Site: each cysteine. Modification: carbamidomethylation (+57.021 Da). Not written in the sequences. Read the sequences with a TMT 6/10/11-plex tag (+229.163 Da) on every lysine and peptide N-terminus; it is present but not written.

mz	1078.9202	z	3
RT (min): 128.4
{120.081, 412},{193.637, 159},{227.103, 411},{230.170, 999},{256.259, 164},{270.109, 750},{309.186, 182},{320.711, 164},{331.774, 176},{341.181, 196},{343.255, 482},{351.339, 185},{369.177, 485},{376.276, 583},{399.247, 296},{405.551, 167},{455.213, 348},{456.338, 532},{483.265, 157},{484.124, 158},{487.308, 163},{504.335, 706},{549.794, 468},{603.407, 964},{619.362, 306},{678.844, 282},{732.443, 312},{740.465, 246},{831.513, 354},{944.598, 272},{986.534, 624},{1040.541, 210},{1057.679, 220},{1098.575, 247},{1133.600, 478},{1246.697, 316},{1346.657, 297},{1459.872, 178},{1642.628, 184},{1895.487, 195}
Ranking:
- ILFHGEGDQEPELDPGDVIIVLDQK	0.99
Modified residues: only the fixed ones; Calculated mass: 3233.7226 Da; Error: +5.0 ppm; Share of listed intensity explained: 68%; Cleavages seen: 13 of 24; Organism: Mus musculus; Residues the ladder does not order: E6-D8, Q9-V18
Fragment ions:
mz,ion
376.276,y1
504.335,y2
619.362,y3
732.443,y4
831.513,y5
944.598,y6
1057.679,y7
343.255,b1
456.338,b2
603.407,b3
740.465,b4
399.247,b5++
1098.575,b8
549.794,b8++
487.308,y2-NH3
227.103,int(EP)
270.109,int(DPG)
369.177,int(PGDV)
455.213,int(PELD)
120.081,imm. F
230.170,whole tag

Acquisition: Species sampled: Mus musculus. The enzyme used for digestion was trypsin. Instrument = Orbitrap Fusion Lumos.